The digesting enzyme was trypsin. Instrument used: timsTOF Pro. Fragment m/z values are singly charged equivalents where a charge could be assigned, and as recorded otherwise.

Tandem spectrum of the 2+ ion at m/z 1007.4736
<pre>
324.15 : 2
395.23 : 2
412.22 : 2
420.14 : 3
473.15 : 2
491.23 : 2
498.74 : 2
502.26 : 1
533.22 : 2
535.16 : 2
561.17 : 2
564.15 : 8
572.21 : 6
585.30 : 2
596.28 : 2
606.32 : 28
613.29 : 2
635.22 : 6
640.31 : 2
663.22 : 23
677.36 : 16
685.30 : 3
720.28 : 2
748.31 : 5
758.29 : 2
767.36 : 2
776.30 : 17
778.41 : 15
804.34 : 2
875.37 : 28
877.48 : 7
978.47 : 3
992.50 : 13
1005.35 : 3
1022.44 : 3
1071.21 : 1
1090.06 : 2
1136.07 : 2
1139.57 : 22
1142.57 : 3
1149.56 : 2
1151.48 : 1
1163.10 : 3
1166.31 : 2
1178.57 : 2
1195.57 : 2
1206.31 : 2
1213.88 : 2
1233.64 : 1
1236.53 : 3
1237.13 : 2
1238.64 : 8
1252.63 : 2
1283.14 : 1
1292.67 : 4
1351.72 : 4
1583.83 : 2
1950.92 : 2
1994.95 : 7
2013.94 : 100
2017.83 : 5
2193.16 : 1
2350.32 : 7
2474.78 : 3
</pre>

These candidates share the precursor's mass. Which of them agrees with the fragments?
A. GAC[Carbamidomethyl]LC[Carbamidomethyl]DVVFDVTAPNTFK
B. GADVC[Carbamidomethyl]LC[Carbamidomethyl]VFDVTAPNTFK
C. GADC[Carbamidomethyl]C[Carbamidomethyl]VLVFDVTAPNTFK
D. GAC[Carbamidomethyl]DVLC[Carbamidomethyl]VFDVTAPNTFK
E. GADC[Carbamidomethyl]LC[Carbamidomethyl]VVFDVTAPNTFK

C

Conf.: 99%
Peak identities: 2013.94 (p) | 875.37 (b8) | 606.32 (y5) | 663.22 (b6) | 1139.57 (y10) | 776.30 (b7) | 677.36 (y6) | 778.41 (y7) | 992.50 (y9) | 564.15 (b5) | 1238.64 (y11) | 877.48 (y8) | 635.22 (a6) | 748.31 (a7) | 1351.72 (y12) | 1022.44 (b9) | 1236.53 (b11) | 535.16 (int. DC[Carbamidomethyl]C[Carbamidomethyl]V) | 533.22 (int. C[Carbamidomethyl]C[Carbamidomethyl]VL) | 758.29 (b7-H2O) | 395.23 (y3)